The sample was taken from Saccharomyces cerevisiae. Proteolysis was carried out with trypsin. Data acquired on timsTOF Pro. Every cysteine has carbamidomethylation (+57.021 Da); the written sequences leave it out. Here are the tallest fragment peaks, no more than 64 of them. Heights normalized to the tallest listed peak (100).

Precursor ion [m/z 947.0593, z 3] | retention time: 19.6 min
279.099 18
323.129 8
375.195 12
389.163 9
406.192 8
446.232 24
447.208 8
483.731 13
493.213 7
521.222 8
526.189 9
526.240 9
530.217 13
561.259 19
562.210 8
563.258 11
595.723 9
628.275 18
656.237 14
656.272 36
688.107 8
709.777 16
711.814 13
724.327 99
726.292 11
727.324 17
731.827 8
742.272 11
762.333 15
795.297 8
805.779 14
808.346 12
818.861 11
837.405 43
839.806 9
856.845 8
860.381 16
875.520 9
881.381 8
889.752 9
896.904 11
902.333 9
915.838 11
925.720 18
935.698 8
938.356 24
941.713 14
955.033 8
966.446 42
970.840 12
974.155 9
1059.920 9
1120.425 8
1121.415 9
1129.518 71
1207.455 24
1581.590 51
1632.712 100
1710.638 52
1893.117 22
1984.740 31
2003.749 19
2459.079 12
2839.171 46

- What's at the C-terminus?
  K = lysine.

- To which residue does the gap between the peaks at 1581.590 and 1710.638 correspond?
  The spacing comes out at 129.048. That corresponds to glutamate (E), residue mass 129.043.

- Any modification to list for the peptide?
  Yes. To report: oxidation on M8.

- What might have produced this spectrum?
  {"VFMDYDMM[Oxidation]ASPNYEYEIYDANNK": 0.90, "VFMDYDM[Oxidation]MASPNYEYEIYDANNK": 0.10}
Localization is not certain.

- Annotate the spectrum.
  y3 = 375.195, y4 = 446.232, y5 = 561.259, y6 = 724.327, y7 = 837.405, y8 = 966.446, y8^2 = 483.731, y9 = 1129.518, y13 = 1632.712, y14^2 = 860.381, b4 = 493.213, b5 = 656.272, b7 = 902.333, b9 = 1120.425, b10 = 1207.455, b13 = 1581.590, b14 = 1710.638, y13-NH3^2 = 808.346, b16-H2O = 1984.740, a5 = 628.275, p-CH4SO^3 = 925.720, int DY = 279.099, int EIYD = 521.222

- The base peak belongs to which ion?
  m/z 1632.712 is labelled y13, which refers to the last 13 residues (PNYEYEIYDANNK), charge 1+.